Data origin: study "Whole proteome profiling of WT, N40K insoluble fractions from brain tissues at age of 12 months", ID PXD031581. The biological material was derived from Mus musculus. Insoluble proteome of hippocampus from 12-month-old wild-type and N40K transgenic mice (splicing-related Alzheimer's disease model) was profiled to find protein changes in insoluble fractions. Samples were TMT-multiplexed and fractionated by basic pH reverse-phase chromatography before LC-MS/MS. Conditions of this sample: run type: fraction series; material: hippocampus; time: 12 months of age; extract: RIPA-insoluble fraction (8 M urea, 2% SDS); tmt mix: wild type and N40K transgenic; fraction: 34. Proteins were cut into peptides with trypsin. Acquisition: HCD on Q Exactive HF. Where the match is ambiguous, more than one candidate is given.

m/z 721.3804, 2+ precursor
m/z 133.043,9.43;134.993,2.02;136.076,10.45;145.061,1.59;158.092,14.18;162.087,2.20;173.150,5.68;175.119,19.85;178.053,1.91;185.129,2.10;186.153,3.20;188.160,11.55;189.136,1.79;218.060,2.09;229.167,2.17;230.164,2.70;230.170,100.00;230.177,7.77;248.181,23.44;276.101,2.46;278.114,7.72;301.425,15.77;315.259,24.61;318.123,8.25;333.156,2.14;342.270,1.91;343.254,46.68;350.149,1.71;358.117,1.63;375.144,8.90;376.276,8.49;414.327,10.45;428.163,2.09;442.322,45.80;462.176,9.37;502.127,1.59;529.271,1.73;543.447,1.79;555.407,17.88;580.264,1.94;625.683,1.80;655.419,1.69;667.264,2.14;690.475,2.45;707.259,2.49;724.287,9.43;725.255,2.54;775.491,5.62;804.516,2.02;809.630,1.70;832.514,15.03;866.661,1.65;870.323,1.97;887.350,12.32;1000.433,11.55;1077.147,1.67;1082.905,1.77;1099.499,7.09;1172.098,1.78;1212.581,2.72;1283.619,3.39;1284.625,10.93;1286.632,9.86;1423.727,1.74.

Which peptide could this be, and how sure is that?
(+229.16)-LVIYGGMSGC(+57.02)R, very strong

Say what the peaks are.
230.170 is whole tag | 343.254 is b1 | 442.322 is b2 | 315.259 is a1 | 175.119 is y1 | 555.407 is b3 | 832.514 is b6 | 158.092 is y1-17 | 887.350 is y8 | 1000.433 is y9 | 136.076 is immonium Y | 414.327 is a2 | 133.043 is immonium C(cam) | 724.287 is y7 | 462.176 is y4-17 | 375.144 is y3-17 | 318.123 is y2-17 | 278.114 is internal-YGG | 1099.499 is y10 | 775.491 is b5 | 707.259 is y7-17 | 276.101 is internal-GMS | 667.264 is y6 | 218.060 is internal-GC(+57.02) | 804.516 is a6 | 870.323 is y8-17 | 145.061 is internal-SG

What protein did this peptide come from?
Host cell factor 1 (Hcfc1, Q61191), residues 218 to 228.

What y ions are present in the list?
y1, y6, y7, y8, y9 and y10.